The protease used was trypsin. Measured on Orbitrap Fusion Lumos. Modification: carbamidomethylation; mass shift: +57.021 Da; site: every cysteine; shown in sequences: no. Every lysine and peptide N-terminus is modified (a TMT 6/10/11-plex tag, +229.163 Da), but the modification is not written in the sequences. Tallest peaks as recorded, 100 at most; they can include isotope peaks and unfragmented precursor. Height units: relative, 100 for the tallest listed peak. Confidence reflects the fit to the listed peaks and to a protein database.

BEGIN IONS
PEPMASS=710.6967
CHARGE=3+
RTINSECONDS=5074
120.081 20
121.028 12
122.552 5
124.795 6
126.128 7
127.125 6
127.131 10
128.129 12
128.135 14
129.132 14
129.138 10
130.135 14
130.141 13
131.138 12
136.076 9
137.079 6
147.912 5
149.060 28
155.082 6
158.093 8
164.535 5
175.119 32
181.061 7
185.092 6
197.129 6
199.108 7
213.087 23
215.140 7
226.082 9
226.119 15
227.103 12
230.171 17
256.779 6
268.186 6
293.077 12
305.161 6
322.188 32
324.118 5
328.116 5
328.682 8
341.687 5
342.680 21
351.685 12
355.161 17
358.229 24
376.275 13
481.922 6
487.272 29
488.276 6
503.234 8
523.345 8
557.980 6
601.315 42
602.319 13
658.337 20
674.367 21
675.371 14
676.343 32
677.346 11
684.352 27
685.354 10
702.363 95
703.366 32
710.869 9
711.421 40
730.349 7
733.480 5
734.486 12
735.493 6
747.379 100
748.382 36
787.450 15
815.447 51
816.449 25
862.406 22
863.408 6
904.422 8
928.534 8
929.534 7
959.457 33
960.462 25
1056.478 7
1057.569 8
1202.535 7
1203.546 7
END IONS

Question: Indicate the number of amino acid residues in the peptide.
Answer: Peptide length = 16 residues.

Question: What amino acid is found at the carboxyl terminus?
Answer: Arginine, R.

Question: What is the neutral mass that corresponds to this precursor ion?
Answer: M = (m/z − 1.00728) × 3 = 2129.068 Da.

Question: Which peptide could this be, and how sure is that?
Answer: QENTIIENPDAPQEFR
Conf.: almost certain

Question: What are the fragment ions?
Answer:
ion	m/z
y6	747.38
b4	702.36
b5	815.45
b3	601.32
y6 13C	748.38
y8	959.46
y2	322.19
y1	175.12
y5	676.34
b4 13C	703.37
b2	487.27
b4-18	684.35
y8 13C	960.46
b5 13C	816.45
b1	358.23
int PD	213.09
y7	862.41
a4	674.37
y5-18	658.34
imm F	120.08
cleaved tag	230.17
int PQE	355.16
a5	787.45
y3^2+	226.12
tag reporter	128.14
a4 13C	675.37
tag reporter	130.14
tag reporter	129.13
tag reporter	130.14
b3 13C	602.32
tag reporter	128.13
tag reporter	131.14
y5 13C	677.35
tag reporter	127.13
tag reporter	129.14
b4-18 13C	685.35
b7	1057.57
b6	928.53
y1-17	158.09
y10 13C	1203.55
int TI	215.14
y9-17	1056.48
tag reporter	126.13
y10	1202.54
b6 13C	929.53
y6-17	730.35
int PD-28	185.09
b2 13C	488.28
int TI-18	197.13
y7 13C	863.41
y2-17	305.16
tag reporter	127.13

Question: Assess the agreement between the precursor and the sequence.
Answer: Expected m/z 710.6937; deviation +4.3 ppm.

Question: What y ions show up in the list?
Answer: y1, y2, y3, y5, y6, y7, y8 and y10.

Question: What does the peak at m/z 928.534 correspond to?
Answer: The peak at m/z 928.534 belongs to b6, i.e. the first 6 residues (QENTII), charge 1+.